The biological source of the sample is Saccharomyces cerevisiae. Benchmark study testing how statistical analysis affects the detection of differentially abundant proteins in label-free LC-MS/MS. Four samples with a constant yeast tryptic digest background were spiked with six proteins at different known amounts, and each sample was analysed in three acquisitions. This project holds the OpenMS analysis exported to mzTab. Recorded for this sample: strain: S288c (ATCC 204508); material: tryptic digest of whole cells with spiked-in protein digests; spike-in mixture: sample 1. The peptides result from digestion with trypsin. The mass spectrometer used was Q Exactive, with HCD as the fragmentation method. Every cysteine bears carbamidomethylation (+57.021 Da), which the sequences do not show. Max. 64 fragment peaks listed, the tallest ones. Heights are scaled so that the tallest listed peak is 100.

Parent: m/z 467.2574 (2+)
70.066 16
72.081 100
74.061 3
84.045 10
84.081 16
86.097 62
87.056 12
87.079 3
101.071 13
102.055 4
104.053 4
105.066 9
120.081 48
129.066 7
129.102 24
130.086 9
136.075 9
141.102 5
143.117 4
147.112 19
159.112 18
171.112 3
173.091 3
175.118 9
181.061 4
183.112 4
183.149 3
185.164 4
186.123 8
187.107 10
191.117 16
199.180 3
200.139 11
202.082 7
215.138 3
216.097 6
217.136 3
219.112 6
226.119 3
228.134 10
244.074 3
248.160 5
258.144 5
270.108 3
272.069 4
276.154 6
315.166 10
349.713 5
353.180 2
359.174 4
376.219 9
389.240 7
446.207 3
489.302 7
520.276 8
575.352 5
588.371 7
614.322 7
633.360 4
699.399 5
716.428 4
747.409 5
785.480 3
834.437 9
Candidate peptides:
* VSNIMIEK	high, 99%
Formula: C40H72N10O13S | Calculated monoisotopic mass: 932.5001 Da | Precursor error: +0.2 ppm | Intensity explained: 59% | Bond coverage: 7 of 7 | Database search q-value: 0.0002 | Protein match: Uncharacterized protein YGL041W-A, mitochondrial (YGL041W-A, P0C5N3) | Residues: 81-88
Labelled peaks:
72.081 → V immonium
86.097 → L/I immonium
129.102 → y_1-H2O
147.112 → y_1
159.112 → a_2
84.081 → K-NH3 immonium
87.056 → N immonium
200.139 → int(NI-CO)
187.107 → b_2
228.134 → int(NI)
84.045 → E-H2O immonium
315.166 → int(SNI)
130.086 → y_1-NH3
834.437 → y_7
520.276 → y_4
389.240 → y_3
202.082 → int(SN)
276.154 → y_2
747.409 → y_6
258.144 → y_2-H2O
102.055 → E immonium
104.053 → M immonium
359.174 → int(NIM)
633.360 → y_5
446.207 → int(SNIM)